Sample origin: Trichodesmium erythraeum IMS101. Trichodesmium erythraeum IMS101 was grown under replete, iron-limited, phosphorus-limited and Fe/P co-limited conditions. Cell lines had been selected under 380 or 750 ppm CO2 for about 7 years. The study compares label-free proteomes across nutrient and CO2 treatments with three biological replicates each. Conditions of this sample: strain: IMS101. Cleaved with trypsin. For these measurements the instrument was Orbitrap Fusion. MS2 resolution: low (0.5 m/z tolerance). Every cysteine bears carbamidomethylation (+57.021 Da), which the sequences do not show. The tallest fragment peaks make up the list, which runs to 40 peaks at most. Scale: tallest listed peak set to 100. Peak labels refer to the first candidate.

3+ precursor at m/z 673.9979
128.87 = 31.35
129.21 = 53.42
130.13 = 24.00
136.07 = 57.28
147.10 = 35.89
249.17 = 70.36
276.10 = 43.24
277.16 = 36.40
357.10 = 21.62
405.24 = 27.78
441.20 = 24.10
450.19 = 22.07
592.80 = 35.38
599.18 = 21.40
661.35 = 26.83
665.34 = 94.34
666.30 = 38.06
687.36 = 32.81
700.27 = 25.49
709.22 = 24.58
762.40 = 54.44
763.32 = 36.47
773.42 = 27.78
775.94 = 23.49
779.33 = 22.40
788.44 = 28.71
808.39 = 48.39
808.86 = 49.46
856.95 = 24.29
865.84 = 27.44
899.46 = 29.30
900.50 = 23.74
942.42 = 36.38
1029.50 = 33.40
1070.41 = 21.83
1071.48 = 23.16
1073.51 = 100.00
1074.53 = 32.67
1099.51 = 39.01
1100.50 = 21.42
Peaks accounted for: 136.07 (immonium Y) | 147.10 (y1) | 276.10 (y2) | 405.24 (b3) | 441.20 (y8-H2O²⁺) | 450.19 (y8²⁺) | 661.35 (y6) | 700.27 (b12-NH3²⁺ or b12-H2O²⁺) | 709.22 (b12²⁺) | 762.40 (y7) | 808.86 (y14²⁺) | 899.46 (y8) | 1099.51 (y10) | 1100.50 (y10 13C)
Possible sequences: {"KYLNECLAEHTGQSIEK": "99%"}
Modified residues: only the fixed ones
Elemental formula: C86H138N24O30S
Mass error: -0.6 ppm
Explained intensity: 33%
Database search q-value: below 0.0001
Neutral mass: 2018.972 Da